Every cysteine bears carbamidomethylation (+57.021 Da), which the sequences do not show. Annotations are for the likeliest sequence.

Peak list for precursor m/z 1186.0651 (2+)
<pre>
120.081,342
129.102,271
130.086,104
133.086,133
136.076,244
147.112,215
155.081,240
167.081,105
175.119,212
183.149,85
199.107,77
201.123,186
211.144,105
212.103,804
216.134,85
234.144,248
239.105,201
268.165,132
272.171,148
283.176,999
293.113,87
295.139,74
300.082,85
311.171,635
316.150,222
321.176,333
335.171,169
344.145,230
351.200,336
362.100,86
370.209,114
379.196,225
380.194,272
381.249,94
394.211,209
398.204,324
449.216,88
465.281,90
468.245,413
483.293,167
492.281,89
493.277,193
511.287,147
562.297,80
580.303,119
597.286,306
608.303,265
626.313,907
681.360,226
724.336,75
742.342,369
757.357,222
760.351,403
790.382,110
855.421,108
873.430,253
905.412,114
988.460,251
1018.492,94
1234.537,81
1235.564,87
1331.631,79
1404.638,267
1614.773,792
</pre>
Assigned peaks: 120.081 -> imm F | 129.102 -> y1-H2O | 130.086 -> y1-NH3 | 136.076 -> imm Y | 147.112 -> y1 | 155.081 -> b2 | 183.149 -> internal PL-CO | 201.123 -> internal SL | 211.144 -> internal PL | 212.103 -> b3 | 216.134 -> y2-H2O | 234.144 -> y2 | 268.165 -> internal PLG | 283.176 -> a4 | 293.113 -> internal YE | 311.171 -> b4 | 316.150 -> internal SLD | 321.176 -> y3 | 344.145 -> internal DDI | 362.100 -> internal MDD | 370.209 -> a5 | 380.194 -> b5-H2O | 381.249 -> internal PLGL | 398.204 -> b5 | 468.245 -> y4 | 483.293 -> a6 | 493.277 -> b6-H2O | 511.287 -> b6 | 597.286 -> y5 | 608.303 -> b7-H2O | 626.313 -> b7 | 742.342 -> y6-H2O | 757.357 -> b8 | 760.351 -> y6 | 855.421 -> y7-H2O | 873.430 -> y7 | 988.460 -> y8 | 1234.537 -> y10 | 1404.638 -> y12 | 1614.773 -> y14
Best hit: PGGVSLDMPLGLMDDIYEFSSK
Certainty: secure
Mods: none | Calculated monoisotopic mass: 2370.1123 Da | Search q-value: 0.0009

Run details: Species in the dataset: Spodoptera frugiperda and Trichoplusia ni. Recorded for this sample: strain: Sf21; material: cells; extract: tryptic peptides, high pH reversed-phase prefractionated; method: MaxQuant Andromeda peak list, HCD FTMS. The sample was digested using trypsin. Fragment peaks have been charge-reduced to 1+ wherever their charge could be determined.